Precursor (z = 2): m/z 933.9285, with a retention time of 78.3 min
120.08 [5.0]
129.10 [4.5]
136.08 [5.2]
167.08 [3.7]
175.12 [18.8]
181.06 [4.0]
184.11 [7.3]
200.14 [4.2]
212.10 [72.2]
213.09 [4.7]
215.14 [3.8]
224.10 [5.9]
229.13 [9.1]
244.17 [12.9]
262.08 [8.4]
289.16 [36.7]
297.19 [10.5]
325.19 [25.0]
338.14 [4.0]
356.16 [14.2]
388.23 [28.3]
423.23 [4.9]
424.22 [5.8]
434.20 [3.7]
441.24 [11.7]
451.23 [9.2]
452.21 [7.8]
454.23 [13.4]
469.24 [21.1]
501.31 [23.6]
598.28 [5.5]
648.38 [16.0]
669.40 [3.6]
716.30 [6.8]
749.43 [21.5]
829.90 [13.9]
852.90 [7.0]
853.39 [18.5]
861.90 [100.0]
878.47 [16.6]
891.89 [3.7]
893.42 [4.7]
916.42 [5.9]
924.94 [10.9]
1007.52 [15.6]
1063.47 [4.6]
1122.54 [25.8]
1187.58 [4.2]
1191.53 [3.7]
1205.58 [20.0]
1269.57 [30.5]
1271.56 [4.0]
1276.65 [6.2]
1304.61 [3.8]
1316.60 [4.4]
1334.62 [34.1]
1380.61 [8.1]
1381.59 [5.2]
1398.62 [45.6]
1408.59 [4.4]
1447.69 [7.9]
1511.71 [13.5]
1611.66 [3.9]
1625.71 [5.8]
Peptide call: GSPNIEM(+15.99)DEETFLVNR
Certainty: almost certain
Mods: oxidation on M7
Molecular formula: C78H123N21O30S
Calculated monoisotopic mass: 1865.8465 Da
Mass error: -2.2 ppm
Backbone bonds with an ion: 13 of 15
Precursor neutral mass: 1865.842 Da
Matched peaks:
175.12 → y1 +R
289.16 → y2 +N
388.23 → y3 +V
501.31 → y4 +L
648.38 → y5 +F
749.43 → y6 +T
878.47 → y7 +E
1007.52 → y8 +E
1122.54 → y9 +D
1269.57 → y10 +M(+15.99)
1398.62 → y11 +E
1511.71 → y12 +I
861.90 → y14^2 +PN
356.16 → b4
469.24 → b5 +I
598.28 → b6 +E
1205.58 → y10-CH4SO
1334.62 → y11-CH4SO
1380.61 → y11-H2O
1381.59 → y11-NH3
1447.69 → y12-CH4SO
829.90 → y14-CH4SO^2
852.90 → y14-H2O^2
853.39 → y14-NH3^2
224.10 → b3-H2O
338.14 → b4-H2O
451.23 → b5-H2O
452.21 → b5-NH3
441.24 → a5
184.11 → PN-CO internal
212.10 → PN internal
325.19 → PNI internal
454.23 → PNIE internal
120.08 → Imm-F

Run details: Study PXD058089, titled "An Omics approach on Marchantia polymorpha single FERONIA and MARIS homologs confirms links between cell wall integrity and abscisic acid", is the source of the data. organism=Marchantia polymorpha. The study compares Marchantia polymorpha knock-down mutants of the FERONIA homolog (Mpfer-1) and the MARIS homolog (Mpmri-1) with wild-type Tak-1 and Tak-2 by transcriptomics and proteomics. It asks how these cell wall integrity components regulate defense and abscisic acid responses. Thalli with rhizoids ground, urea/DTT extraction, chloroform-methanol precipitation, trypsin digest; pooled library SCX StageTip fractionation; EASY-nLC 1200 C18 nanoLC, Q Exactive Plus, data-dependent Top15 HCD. Sample conditions: run type: fraction series; material: thallus with rhizoids; pooled conditions: Tak-1, Tak-2, Mpfer-1, Mpmri-1; extract: strong cation exchange fractionation; fraction: SCX fraction 6. Cleavage enzyme: trypsin. Which instrument and fragmentation? Q Exactive Plus and HCD.